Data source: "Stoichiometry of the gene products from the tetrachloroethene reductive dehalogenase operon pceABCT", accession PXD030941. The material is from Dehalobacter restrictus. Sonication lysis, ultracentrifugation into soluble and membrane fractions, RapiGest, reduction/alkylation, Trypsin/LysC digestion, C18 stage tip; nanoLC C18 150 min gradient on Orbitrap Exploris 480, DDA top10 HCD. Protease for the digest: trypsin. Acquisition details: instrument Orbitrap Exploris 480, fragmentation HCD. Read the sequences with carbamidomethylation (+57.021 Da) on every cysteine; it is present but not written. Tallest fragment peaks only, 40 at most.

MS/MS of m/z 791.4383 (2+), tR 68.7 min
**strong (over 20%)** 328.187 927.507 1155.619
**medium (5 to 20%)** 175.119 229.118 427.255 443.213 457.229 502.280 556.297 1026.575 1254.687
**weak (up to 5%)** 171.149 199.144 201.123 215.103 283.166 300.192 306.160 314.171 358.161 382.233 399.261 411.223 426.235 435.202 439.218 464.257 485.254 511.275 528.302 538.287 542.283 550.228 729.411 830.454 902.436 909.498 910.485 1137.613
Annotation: {"175.119": "y1", "502.280": "y4", "729.411": "y6", "830.454": "y7", "927.507": "y8", "464.257": "y8++", "1026.575": "y9", "1155.619": "y10", "1254.687": "y11", "229.118": "b2", "328.187": "b3", "427.255": "b4", "556.297": "b5", "485.254": "y4-NH3", "909.498": "y8-H2O", "910.485": "y8-NH3", "1137.613": "y10-H2O", "538.287": "b5-H2O", "201.123": "a2", "300.192": "a3", "399.261": "a4", "528.302": "a5", "171.149": "int VV-CO", "199.144": "int VV", "215.103": "int DV", "314.171": "int DVV", "426.235": "int PTNL", "443.213": "int DVVE"}
Best hit: LDVVEVPTNLPMVR
Estimated confidence: 99%
Molecular formula: C70H120N18O21S | Share of listed intensity explained: 88% | Bonds covered: 9 of 13 | From protein: Protein translocase subunit SecA (secA, A0A857DLM9) | Position in protein: 386-399 | Taxon: Dehalobacter restrictus | Neutral mass: 1580.862 Da